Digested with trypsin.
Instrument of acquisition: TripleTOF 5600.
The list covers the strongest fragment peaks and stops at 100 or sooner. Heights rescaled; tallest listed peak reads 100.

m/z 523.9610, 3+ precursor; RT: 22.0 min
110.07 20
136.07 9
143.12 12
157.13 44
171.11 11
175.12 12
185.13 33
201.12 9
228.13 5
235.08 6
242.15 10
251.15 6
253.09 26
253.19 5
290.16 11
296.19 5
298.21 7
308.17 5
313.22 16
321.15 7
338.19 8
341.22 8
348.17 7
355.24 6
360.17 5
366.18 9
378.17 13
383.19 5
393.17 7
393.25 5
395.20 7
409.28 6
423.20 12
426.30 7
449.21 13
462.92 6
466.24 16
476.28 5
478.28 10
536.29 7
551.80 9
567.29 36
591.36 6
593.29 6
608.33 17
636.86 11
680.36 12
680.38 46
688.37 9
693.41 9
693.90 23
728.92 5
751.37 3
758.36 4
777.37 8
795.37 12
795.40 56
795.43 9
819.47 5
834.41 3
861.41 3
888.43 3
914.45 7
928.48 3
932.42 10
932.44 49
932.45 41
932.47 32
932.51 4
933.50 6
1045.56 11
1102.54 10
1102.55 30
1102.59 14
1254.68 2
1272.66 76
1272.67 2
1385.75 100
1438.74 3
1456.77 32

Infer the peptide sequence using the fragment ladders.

The precursor is at m/z 523.9610, its charge is 3+, and its neutral mass is 1568.861 Da.

Beginning at water plus a proton (19.018), read the y ions from the C-terminus:
y1 175.12: +156.10 = R
y2 338.19: +163.07 = Y
y3 395.20: +57.01 = G
y4 466.24: +71.04 = A
y5 567.29: +101.05 = T
y6 680.38: +113.09 = L/I
y7 795.40: +115.02 = D
y8 932.45: +137.05 = H
y10 1102.55: +170.10 = tentatively A + V, or G + L/I, order unknown
y12 1272.67: +170.12 = tentatively A + V, or G + L/I, order unknown
y13 1385.75: +113.08 = L/I
y14 1456.77: +71.02 = A
Delta mass, final y ion to intact peptide (MH+): 113.10 = L/I

b series, N-terminal end first, starting from the mass of a proton (1.007):
b2 185.13: +184.12 = tentatively A + L/I, order unknown
b3 298.21: +113.08 = L/I
b4 355.24: +57.03 = G

Between the cleavages of b 355.24 and y 1102.55, by the precursor mass: 113.09 = L/I

So far the sequence reads LALGL[170.10 Da]HDLTAGYR, with masses in place of the unread parts. Mass does not tell L from I, so L stands for either.

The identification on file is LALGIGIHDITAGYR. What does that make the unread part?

Gap 170.10 -> GI (170.106)
The whole peptide comes to 1568.867 Da, against 1568.861 measured.

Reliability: 99%
Annotated peaks: 110.07 Imm-H | 143.12 int(LG-CO) | 157.13 a2 | 171.11 int(LG) | 175.12 y1 | 185.13 b2 | 242.15 int(ALG) | 251.15 int(IH) | 253.09 int(HD) | 298.21 b3 | 308.17 int(GIH) | 321.15 y2-NH3 | 338.19 y2 | 341.22 int(LGIG) | 355.24 b4 | 366.18 int(IHD) | 378.17 y3-NH3 | 393.17 int(TAGY) | 395.20 y3 | 423.20 int(GIHD) | 449.21 y4-NH3 | 466.24 y4 | 551.80 y10^2 | 567.29 y5 | 608.33 y11^2 | 636.86 y12^2 | 680.38 y6 | 728.92 y14^2 | 777.37 y7-H2O | 795.40 y7 | 914.45 y8-H2O | 932.45 y8 | 1045.56 y9 | 1102.55 y10 | 1254.68 y12-H2O | 1272.67 y12 | 1385.75 y13 | 1438.74 y14-H2O | 1456.77 y14